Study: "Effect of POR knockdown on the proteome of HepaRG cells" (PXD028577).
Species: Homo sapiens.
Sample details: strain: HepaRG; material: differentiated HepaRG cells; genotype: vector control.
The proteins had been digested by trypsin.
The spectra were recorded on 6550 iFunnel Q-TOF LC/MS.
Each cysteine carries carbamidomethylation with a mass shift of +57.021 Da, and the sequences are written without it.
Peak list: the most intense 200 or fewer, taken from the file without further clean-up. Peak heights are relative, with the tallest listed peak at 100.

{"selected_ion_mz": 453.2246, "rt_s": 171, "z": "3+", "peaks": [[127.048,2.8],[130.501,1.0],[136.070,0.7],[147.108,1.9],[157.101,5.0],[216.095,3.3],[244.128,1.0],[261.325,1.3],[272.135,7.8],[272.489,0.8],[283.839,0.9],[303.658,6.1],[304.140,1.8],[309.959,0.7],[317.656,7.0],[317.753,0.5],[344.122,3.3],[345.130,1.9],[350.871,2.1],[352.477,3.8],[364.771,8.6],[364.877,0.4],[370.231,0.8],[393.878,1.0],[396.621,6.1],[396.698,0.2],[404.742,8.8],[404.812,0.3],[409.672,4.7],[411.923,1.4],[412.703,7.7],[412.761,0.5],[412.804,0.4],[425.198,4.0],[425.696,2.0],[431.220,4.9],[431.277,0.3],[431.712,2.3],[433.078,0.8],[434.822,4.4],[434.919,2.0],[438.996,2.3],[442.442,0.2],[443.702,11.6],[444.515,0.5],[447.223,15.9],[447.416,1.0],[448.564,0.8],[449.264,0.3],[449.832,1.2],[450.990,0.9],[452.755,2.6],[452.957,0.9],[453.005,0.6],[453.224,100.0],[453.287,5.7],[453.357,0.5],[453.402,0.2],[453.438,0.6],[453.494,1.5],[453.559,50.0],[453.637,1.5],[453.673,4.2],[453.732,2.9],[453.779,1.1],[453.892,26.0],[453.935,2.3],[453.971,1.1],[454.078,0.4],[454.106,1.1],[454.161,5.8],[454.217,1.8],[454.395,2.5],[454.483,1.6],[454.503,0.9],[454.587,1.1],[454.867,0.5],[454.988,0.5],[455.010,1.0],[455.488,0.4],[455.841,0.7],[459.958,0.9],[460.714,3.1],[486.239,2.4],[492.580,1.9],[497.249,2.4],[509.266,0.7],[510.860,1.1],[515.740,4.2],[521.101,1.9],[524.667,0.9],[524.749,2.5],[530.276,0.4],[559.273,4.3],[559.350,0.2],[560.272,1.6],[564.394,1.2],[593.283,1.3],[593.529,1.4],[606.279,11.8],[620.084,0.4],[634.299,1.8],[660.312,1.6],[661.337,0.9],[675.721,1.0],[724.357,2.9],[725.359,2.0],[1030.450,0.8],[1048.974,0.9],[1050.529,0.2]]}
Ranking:
- RDPAGHSQAGAYK (prob. 0.99)
Modified residues: none | Formula: C57H88N20O19 | Mass error: -1.1 ppm | Matched intensity: 41% | Precursor neutral mass: 1356.652 Da
Marked peaks:
453.224 → prec(3+)
447.223 → prec-H2O(3+)
606.279 → b12(2+)
272.135 → b2
317.656 → b6(2+)
431.220 → y8(2+)
515.740 → b11-H2O(2+)
425.198 → b8(2+)
460.714 → b9(2+)
724.357 → y7
524.749 → b11(2+)
497.249 → b5
486.239 → y10-H2O(2+)
725.359 → y7 M+1
425.696 → b8(2+) M+1
634.299 → b6
509.266 → y5